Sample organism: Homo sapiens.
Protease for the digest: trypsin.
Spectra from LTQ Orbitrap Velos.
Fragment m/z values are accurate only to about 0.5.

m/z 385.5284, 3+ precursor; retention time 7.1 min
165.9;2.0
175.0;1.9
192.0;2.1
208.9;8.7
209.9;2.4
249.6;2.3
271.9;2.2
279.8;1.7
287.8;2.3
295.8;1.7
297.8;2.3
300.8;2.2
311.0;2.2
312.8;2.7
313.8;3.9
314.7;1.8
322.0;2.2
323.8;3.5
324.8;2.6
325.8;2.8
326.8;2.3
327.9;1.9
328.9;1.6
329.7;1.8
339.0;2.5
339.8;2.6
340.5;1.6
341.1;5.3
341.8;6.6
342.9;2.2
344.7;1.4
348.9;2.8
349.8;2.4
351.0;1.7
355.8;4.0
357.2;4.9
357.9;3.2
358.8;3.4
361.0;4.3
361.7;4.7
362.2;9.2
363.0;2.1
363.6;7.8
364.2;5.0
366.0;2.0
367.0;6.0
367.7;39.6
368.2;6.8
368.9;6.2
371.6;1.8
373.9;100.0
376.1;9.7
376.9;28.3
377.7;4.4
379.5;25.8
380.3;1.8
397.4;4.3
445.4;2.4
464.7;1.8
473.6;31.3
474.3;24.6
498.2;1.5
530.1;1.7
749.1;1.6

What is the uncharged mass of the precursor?
1153.563 Da, the result of (m/z minus 1.00728) times 3.

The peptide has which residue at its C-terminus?
That is arginine (R).

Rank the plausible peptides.
- AHGYVEHSVR - confident, 99%

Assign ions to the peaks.
473.6  y8^2
379.5  precursor-H2O^3
362.2  y9^3
208.9  b2
363.6  y6^2
361.0  y3